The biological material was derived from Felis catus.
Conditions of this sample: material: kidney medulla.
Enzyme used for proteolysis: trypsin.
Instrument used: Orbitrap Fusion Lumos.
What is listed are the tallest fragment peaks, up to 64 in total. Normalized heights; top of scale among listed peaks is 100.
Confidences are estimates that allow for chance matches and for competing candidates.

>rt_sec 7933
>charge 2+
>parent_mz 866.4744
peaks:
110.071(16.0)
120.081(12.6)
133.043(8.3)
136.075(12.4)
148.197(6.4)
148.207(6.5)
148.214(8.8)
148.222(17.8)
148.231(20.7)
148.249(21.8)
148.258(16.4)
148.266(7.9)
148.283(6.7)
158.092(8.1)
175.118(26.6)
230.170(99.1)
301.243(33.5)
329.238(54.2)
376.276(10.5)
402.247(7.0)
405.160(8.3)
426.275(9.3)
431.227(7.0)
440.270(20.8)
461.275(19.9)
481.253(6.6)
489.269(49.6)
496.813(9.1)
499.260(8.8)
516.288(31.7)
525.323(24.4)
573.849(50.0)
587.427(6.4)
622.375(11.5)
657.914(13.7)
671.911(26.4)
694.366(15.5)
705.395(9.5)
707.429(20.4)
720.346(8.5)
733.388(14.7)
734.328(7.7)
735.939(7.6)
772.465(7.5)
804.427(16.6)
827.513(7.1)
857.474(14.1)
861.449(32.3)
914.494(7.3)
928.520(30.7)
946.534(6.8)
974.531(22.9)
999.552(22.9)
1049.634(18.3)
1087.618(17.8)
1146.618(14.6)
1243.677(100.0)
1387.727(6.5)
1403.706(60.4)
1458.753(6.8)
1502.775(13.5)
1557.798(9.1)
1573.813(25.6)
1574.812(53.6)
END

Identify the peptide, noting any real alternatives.
[TMT6plex]-VC[Carbamidomethyl]PFAGILENGAVR [99%]

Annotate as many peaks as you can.
120.08 -> imm(F); 133.04 -> imm(C(cam)); 158.09 -> y1-NH3; 175.12 -> y1; 230.17 -> tag ion; 301.24 -> a1; 329.24 -> b1; 402.25 -> y4; 405.16 -> int. C[Carbamidomethyl]PF; 461.28 -> a2; 489.27 -> b2; 499.26 -> y5-NH3; 516.29 -> y5; 705.40 -> a4; 733.39 -> b4; 804.43 -> b5; 857.47 -> precursor-H2O²⁺; 861.45 -> b6; 928.52 -> y9; 946.53 -> a7; 974.53 -> b7; 999.55 -> y10; 1087.62 -> b8; 1146.62 -> y11; 1243.68 -> y12; 1387.73 -> b11; 1403.71 -> y13; 1458.75 -> b12

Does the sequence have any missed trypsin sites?
No missed sites.

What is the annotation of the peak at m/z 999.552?
m/z: 999.552 | Ion: y10 | Description: the last 10 residues (AGILENGAVR), charge 1+

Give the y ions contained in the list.
y1, y4, y5, y9, y10, y11, y12 and y13.